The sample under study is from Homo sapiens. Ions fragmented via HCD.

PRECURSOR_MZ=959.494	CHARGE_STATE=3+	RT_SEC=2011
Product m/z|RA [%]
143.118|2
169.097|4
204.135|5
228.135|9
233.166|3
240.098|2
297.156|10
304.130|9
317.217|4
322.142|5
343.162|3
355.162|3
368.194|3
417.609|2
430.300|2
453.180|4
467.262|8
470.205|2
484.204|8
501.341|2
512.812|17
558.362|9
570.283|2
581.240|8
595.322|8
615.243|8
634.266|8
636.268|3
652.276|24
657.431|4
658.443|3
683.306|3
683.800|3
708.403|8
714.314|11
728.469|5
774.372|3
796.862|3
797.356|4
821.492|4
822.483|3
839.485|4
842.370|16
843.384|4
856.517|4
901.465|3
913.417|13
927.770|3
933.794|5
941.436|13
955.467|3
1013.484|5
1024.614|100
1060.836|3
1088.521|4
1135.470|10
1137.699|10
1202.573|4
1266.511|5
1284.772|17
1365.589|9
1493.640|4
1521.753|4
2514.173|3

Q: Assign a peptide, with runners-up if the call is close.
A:
- SSFMQAPEQEMVQVFIPAQAVGAIIGK (0.99)

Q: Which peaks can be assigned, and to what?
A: 204.135 y2, 317.217 y3, 430.300 y4, 501.341 y5, 558.362 y6, 657.431 y7, 728.469 y8, 856.517 y9, 1024.614 y11, 512.812 y11^2, 1137.699 y12, 1284.772 y13, 322.142 b3, 453.180 b4, 581.240 b5, 652.276 b6, 1135.470 b10, 1266.511 b11, 1365.589 b12, 1493.640 b13, 304.130 b3-H2O, 634.266 b6-H2O, 169.097 internal AP, 228.135 internal VQ, 297.156 internal QAP, 355.162 internal PEQ, 368.194 internal PAQA, 467.262 internal PAQAV, 484.204 internal PEQE, 615.243 internal PEQEM, 714.314 internal PEQEMV

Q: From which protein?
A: Insulin-like growth factor 2 mRNA-binding protein 1 (IGF2BP1, Q9NZI8), residues 397 to 423.

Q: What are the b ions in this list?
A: b3, b4, b5, b6, b10, b11, b12 and b13.

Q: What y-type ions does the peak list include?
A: y2, y3, y4, y5, y6, y7, y8, y9, y11, y12 and y13.